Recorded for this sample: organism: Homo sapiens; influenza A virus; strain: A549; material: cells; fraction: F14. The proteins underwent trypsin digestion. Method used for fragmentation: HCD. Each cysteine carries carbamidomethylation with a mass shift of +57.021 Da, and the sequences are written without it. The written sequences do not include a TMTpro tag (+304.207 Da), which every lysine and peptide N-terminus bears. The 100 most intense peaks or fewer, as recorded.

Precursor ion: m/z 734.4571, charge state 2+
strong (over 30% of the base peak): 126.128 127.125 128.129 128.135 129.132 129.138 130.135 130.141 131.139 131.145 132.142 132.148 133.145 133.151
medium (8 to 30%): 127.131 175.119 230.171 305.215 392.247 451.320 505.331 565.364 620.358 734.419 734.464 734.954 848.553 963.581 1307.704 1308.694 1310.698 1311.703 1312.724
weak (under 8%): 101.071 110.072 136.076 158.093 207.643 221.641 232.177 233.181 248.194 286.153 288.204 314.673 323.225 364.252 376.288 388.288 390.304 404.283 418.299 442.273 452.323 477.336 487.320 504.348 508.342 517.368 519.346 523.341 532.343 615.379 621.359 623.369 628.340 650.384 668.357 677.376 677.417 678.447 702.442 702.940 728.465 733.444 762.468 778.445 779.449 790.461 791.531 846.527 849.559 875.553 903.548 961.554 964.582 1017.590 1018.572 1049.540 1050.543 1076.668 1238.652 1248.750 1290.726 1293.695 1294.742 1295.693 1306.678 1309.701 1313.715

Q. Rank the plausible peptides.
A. SIN(+0.98)GLINK
Chance of being right: 99%
Alternative assignments: n/a

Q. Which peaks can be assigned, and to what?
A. tag reporter (126.128); tag reporter (127.125); tag reporter (127.131); tag reporter (128.129); tag reporter (128.135); tag reporter (129.132); tag reporter (129.138); tag reporter (130.135); tag reporter (130.141); tag reporter (131.139); tag reporter (131.145); tag reporter (132.142); tag reporter (132.148); tag reporter (133.145); tag reporter (133.151); cleaved tag (305.215); a1 (364.252); b1 (392.247); y1 (451.320); y1 iso1 (452.323); a2 (477.336); b2-H2O (487.320); b2 (505.331); y2 (565.364); b3 (620.358); b3 iso1 (621.359); b4 (677.376); y3 (678.447); a5 (762.468); b5 (790.461); y4 (791.531); y5 (848.553); y5 iso1 (849.559); a6 (875.553); b6 (903.548); y6 (963.581); y6 iso1 (964.582); b7 (1017.590); y7 (1076.668)

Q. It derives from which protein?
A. Pre-mRNA-splicing factor CWC22 homolog (CWC22, Q9HCG8, Homo sapiens), residues 165 to 172.

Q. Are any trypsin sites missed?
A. None were missed.

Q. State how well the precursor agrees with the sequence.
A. A theoretical m/z of 734.4550 puts the error at +2.9 ppm.

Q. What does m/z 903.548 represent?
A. m/z 903.548: b6, the first 6 residues (SINGLI), charge 1+.